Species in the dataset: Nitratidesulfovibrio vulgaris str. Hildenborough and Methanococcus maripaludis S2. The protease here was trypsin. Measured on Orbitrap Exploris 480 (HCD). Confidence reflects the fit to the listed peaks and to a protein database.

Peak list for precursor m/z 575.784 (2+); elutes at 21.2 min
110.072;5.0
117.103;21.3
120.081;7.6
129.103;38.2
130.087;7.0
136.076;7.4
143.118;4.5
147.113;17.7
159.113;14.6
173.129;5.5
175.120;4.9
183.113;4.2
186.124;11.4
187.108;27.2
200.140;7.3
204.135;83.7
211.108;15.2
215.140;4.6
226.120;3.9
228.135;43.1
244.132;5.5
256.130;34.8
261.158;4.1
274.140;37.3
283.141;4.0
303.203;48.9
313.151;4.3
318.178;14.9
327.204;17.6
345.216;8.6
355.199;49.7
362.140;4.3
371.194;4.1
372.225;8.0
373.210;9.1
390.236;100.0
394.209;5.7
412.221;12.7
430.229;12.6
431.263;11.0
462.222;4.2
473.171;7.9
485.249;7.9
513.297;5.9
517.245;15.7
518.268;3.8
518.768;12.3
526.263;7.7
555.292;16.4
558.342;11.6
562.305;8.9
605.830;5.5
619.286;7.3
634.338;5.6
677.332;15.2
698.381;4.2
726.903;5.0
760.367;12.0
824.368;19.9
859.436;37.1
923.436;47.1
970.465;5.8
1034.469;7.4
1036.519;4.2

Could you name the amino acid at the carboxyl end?
Lysine, written K.

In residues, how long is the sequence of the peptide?
Residues: 10.

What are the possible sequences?
VQVM(ox)DMLGNK (almost certain, 99%)

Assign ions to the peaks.
| m/z | ion |
|---|---|
| 923.436 | y8 |
| 228.135 | b2 |
| 129.103 | y1-H2O |
| 859.436 | y8-CH4SO |
| 824.368 | y7 |
| 147.113 | y1 |
| 327.204 | b3 |
| 517.245 | y9-H2O^2 |
| 677.332 | y6 |
| 211.108 | b2-NH3 |
| 318.178 | y3 |
| 760.367 | y7-CH4SO |
| 431.263 | y4 |
| 562.305 | y5 |
| 1034.469 | y9-NH3 |
| 200.140 | a2 |
| 130.087 | y1-NH3 |
| 244.132 | y2-NH3 |
| 362.140 | internal VM(ox)D |
| 462.222 | y8^2 |
| 261.158 | y2 |

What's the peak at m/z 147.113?
For m/z 147.113, the assignment is y1: the last residue (K), charge 1+.